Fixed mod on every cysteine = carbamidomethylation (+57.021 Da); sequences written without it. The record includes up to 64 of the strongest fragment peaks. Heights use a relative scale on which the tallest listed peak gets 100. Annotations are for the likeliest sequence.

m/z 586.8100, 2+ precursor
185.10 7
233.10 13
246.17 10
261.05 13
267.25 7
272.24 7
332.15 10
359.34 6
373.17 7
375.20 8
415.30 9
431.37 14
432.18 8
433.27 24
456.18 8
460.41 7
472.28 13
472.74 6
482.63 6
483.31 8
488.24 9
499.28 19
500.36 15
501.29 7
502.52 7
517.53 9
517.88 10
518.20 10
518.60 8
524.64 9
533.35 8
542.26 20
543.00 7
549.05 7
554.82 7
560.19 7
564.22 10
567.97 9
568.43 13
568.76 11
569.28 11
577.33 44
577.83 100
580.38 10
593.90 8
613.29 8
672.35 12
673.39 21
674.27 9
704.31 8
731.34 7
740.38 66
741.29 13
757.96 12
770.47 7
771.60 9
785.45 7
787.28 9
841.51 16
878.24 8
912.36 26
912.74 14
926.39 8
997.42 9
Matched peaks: y2 +PR 272.24, y6 740.38, y7 +T 841.51, y8 +A 912.36, b2 +FL 261.05, b3 +A 332.15, b4 +T 433.27, b4-H2O 415.30, a2 233.10, precursor-H2O++ 577.83, y6 isotope 741.29
Potential peptides:
1) FLATPANWPR | 90%
Mods: none | Calculated mass: 1171.6138 Da | Precursor error: -7.1 ppm | Share of listed intensity explained: 35% | Bonds covered: 4 of 9 | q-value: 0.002 | Taxon: Prymnesium parvum | Order taken from the database: F1-L2, P5-W8, P9-R10

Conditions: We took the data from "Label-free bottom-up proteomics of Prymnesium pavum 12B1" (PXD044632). organism=Prymnesium parvum. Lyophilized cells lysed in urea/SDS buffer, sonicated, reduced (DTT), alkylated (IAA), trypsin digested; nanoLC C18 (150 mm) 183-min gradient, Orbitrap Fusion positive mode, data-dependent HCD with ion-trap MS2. Sample conditions: strain: 12B1; material: lyophilized cell pellet; extract: tryptic peptides (urea/SDS lysate). The digest was prepared with trypsin. Spectra from Orbitrap Fusion, fragmentation method CID. Low-resolution MS/MS; allow 0.5 m/z on fragment masses.